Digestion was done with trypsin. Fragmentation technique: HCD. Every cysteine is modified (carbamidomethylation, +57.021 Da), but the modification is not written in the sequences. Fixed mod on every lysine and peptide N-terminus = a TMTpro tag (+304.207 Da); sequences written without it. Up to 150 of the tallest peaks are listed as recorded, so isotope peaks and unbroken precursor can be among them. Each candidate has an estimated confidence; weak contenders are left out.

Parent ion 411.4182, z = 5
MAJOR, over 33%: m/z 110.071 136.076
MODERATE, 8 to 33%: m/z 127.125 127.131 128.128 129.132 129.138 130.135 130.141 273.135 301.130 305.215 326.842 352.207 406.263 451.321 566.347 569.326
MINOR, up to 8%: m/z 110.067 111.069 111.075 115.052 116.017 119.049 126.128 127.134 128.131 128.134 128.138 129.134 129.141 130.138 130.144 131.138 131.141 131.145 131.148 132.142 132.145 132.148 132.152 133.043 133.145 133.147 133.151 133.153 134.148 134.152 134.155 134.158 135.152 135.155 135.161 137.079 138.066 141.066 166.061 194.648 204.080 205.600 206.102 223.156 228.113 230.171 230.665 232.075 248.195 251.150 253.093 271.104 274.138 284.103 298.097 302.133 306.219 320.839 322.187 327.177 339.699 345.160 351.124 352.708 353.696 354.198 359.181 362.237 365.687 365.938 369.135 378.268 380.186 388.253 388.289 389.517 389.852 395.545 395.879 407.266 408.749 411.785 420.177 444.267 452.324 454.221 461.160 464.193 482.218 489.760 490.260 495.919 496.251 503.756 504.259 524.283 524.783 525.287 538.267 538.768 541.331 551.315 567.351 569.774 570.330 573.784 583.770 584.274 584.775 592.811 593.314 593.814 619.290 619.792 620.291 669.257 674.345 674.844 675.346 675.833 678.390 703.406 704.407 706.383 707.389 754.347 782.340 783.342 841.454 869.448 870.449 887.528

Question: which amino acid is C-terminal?
The residue is lysine (K).

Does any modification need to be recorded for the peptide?
No, none.

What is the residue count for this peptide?
11 amino acid residues.

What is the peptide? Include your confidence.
{"TYHYHCALHDK": "very strong, 99%"}

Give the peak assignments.
y1 451.32
y2 566.35
y3 703.41
y3++ 352.21
y4++ 408.75
y5 887.53
y5++ 444.27
y6++ 524.28
y7++ 592.81
y7+++ 395.55
y8++ 674.35
b1 406.26
b2 569.33
b3 706.38
b3++ 353.70
b4 869.45
b5++ 503.76
b6++ 583.77
b6+++ 389.52
b7++ 619.29
b8++ 675.83
b2-H2O 551.32
a1 378.27
a2 541.33
a3 678.39
a4 841.45
CA-CO internal 204.08
LH-CO internal 223.16
CA internal 232.08
LH internal 251.15
HD internal 253.09
YH-CO internal 273.14
HC internal 298.10
YH internal 301.13
ALH internal 322.19
CAL internal 345.16
HCA internal 369.14
YHC internal 461.16
YHY internal 464.19
HCAL internal 482.22
imm H 110.07
imm C(cam) 133.04
imm Y 136.08
cleaved tag 305.22
reporter ion 126.13
reporter ion 127.13
reporter ion 127.13
reporter ion 127.13
reporter ion 128.13
reporter ion 128.13
reporter ion 128.13
reporter ion 128.14
reporter ion 129.13
reporter ion 129.13
reporter ion 129.14
reporter ion 129.14
reporter ion 130.14
reporter ion 130.14
reporter ion 130.14
reporter ion 130.14
reporter ion 131.14
reporter ion 131.14
reporter ion 131.15
reporter ion 131.15
reporter ion 132.14
reporter ion 132.15
reporter ion 132.15
reporter ion 132.15
reporter ion 133.15
reporter ion 133.15
reporter ion 133.15
reporter ion 133.15
reporter ion 134.15
reporter ion 134.15
reporter ion 134.16
reporter ion 134.16
reporter ion 135.15
reporter ion 135.16
reporter ion 135.16
imm H 13C 111.08
imm Y 13C 137.08
YH-CO internal 13C 274.14
YH internal 13C 302.13
cleaved tag 13C 306.22
y3++ 13C 352.71
b3++ 13C 354.20
b6+++ 13C 389.85
y7+++ 13C 395.88
b1 13C 407.27
y1 13C 452.32
b5++ 13C 504.26
y6++ 13C 524.78
y6++ 13C2 525.29
y2 13C 567.35
b2 13C 570.33
b6++ 13C 584.27
b6++ 13C2 584.78
y7++ 13C 593.31
y7++ 13C2 593.81
b7++ 13C 619.79
b7++ 13C2 620.29
y8++ 13C 674.84
y8++ 13C2 675.35
y3 13C 704.41
b3 13C 707.39
b4 13C 870.45